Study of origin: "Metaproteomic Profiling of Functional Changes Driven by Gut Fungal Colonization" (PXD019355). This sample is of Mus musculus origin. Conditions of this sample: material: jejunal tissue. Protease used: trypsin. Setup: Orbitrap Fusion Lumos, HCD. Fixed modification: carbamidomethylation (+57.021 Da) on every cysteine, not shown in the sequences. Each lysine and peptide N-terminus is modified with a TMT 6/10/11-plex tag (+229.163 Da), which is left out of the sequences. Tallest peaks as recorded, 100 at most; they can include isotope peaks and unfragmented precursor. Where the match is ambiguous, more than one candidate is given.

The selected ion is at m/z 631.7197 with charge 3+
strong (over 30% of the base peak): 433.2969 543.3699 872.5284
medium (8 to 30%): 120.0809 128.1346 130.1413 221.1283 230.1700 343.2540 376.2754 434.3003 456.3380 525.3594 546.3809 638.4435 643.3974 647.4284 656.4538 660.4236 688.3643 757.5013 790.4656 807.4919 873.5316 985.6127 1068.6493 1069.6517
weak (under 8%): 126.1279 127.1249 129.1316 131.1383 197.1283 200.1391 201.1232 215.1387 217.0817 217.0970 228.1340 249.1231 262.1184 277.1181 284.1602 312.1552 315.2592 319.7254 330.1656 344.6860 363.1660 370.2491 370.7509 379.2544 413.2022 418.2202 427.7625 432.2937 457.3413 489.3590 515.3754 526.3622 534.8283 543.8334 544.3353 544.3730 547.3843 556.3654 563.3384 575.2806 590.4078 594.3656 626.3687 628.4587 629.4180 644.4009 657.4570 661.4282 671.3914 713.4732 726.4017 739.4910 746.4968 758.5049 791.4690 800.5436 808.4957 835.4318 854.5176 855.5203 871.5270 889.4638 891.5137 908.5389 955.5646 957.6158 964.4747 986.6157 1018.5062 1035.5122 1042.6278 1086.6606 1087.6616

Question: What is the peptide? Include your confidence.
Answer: ILSITDLTFNLGK
Estimated probability: 0.99
Next best: none

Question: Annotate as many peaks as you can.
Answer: 872.5284: b6 | 433.2969: y2 | 543.3699: b3 | 660.4236: y4 | 656.4538: b4 | 546.3809: y3 | 873.5316: b6 13C | 1068.6493: b8-H2O | 230.1700: tag ion | 376.2754: y1 | 456.3380: b2 | 757.5013: b5 | 343.2540: b1 | 985.6127: b7 | 807.4919: y5 | 120.0809: immonium F | 643.3974: y4-NH3 | 525.3594: b3-H2O | 638.4435: b4-H2O | 130.1413: reporter ion | 790.4656: y5-NH3 | 434.3003: y2 13C | 128.1346: reporter ion | 221.1283: int(TF-CO) | 1069.6517: b8-H2O 13C | 312.1552: int(ITD-H2O) | 262.1184: int(FN) | 1086.6606: b8 | 544.3730: b3 13C | 854.5176: b6-H2O | 126.1279: reporter ion | 315.2592: a1 | 657.4570: b4 13C | 131.1383: reporter ion | 129.1316: reporter ion | 201.1232: int(LS) | 739.4910: b5-H2O | 217.0817: int(TD) | 127.1249: reporter ion | 986.6157: b7 13C | 661.4282: y4 13C | 628.4587: a4 | 891.5137: y6-NH3 | 908.5389: y6 | 547.3843: y3 13C | 758.5049: b5 13C | 249.1231: int(TF) | 215.1387: int(IT) | 200.1391: int(NL-CO) | 197.1283: int(IT-H2O) | 330.1656: int(ITD) | 808.4957: y5 13C | 957.6158: a7 | 1087.6616: b8 13C | 644.4009: y4-NH3 13C | 228.1340: int(NL) | 791.4690: y5-NH3 13C | 457.3413: b2 13C | 363.1660: int(TFN) | 855.5203: b6-H2O 13C | 515.3754: a3 | 526.3622: b3-H2O 13C

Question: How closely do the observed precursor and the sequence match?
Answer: Calculated m/z: 631.7202; error: -0.8 ppm.

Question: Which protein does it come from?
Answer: Sucrase-isomaltase, intestinal (Sis, F8VQM5), residues 903 to 915.

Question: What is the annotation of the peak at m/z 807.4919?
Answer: The ion y5 gives the peak at m/z 807.4919; it corresponds to the last 5 residues (FNLGK), charge 1+.